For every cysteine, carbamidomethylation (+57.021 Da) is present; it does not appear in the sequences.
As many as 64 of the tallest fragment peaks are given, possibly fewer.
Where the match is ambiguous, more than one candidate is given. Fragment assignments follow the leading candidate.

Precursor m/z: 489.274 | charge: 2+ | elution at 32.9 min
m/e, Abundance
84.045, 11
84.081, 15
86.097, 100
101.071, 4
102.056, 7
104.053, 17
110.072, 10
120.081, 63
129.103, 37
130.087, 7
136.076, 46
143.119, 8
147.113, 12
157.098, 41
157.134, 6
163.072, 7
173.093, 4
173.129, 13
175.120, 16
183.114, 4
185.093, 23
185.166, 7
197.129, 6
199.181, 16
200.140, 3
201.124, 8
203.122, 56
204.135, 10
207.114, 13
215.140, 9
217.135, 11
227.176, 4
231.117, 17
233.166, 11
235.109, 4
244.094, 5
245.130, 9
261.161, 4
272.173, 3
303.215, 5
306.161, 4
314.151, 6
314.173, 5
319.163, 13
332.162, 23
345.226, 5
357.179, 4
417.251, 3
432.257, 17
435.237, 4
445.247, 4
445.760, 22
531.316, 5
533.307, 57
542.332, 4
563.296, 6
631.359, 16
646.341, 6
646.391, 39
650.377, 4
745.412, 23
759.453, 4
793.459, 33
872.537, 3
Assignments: {"175.120": "y1", "345.226": "y3", "432.257": "y4", "533.307": "y5", "646.391": "y6", "793.459": "y7", "445.760": "y8 2+", "185.093": "b2", "332.162": "b3", "445.247": "b4", "314.151": "b3-H2O", "157.098": "a2", "417.251": "a4", "197.129": "int LT-H2O", "215.140": "int LT", "217.135": "int PF-CO", "233.166": "int FL-CO", "245.130": "int PF", "261.161": "int FL", "86.097": "immonium L/I", "120.081": "immonium F"}
Leading candidate: SPFLTSGLR (0.99)
Modified residues: none
Molecular formula: C44H72N12O13
Backbone bonds with an ion: 7 of 8
Observed mass: 976.533 Da

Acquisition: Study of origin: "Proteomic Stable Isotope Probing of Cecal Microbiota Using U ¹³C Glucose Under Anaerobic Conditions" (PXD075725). Experimental condition: organism: mouse cecal microbiota; treatment: 100% U-13C glucose labelling; medium: deoxygenated M9 medium with 0.3 g/L sodium thioglycolate; setting: anaerobic incubation. Proteins were subjected to digestion with trypsin. The instrument in this experiment was Orbitrap Fusion Lumos; ions were fragmented by HCD.